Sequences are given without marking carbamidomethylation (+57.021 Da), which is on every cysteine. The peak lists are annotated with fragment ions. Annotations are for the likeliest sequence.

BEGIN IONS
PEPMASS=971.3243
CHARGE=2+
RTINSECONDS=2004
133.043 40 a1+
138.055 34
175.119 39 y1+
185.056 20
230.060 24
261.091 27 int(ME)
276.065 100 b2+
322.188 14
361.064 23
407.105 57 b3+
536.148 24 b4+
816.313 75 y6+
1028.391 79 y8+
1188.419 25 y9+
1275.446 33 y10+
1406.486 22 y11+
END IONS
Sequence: CDMEMSCPDGYTCCR
Posterior probability: 99%
Other possibilities: none
Molecular formula: C72H112N22O29S6; Calculated mass: 1940.6290 Da; Explained intensity: 82%; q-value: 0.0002; From protein: Progranulin (GRN, F7AB03); Position in protein: 285-299; Organism: Equus caballus; Observed mass: 1940.634 Da

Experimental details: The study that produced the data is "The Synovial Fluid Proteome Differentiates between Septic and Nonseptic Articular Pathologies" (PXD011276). Sample: Equus caballus. Experimental condition: material: synovial fluid; health: healthy; collection: post mortem, abattoir; extract: ProteoMiner low-abundance protein enrichment, on-bead tryptic digest. Proteins were digested with trypsin. Instrument used: Q Exactive.